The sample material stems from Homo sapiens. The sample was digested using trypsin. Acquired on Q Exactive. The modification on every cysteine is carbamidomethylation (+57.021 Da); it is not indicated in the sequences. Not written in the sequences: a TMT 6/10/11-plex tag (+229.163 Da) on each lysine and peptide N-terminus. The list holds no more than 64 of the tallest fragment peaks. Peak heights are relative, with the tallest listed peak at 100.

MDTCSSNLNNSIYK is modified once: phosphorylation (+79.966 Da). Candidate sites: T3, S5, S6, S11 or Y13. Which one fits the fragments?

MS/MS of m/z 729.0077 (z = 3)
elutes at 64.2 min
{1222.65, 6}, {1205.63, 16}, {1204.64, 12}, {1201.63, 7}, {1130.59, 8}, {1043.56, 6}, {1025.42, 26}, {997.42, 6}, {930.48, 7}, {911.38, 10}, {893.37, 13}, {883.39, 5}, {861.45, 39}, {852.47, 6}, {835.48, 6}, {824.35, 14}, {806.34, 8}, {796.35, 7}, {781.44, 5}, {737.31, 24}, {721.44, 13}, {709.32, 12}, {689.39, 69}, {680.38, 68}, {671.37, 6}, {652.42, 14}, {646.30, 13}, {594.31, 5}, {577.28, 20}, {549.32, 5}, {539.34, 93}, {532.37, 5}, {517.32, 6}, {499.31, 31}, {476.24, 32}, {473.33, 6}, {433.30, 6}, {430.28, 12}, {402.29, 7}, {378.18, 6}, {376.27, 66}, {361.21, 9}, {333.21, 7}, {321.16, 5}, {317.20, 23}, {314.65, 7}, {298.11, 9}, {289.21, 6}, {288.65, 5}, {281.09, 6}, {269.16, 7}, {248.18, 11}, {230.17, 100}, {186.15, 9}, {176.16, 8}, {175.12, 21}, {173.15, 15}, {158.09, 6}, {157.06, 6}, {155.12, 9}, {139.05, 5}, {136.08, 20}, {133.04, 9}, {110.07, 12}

y2 at 539.34 and y3 at 652.42 will fit S11 but will not fit Y13. A fit to b6 at 911.38 and b7 at 1025.42 is obtained with S11 and not with S6. Ion(s) b5 at 824.35, b6 at 911.38 and b7 at 1025.42: match for S11, no match for S5. Site: S11. Peptide: MDTCSSNLNNS[Phospho]IYK.

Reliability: firm, 99%
Annotated peaks:
immonium C(cam): 133.04
immonium Y: 136.08
cleaved tag: 230.17
a1: 333.21
b1: 361.21
y1: 376.27
b2: 476.24
y2: 539.34
b3: 577.28
y3: 652.42
a4: 709.32
y4-H3PO4: 721.44
b4: 737.31
y11-NH3++: 796.35
b5-H2O: 806.34
b5: 824.35
y5-H3PO4: 835.48
a6: 883.39
b6-H2O: 893.37
b6: 911.38
a7: 997.42
b7: 1025.42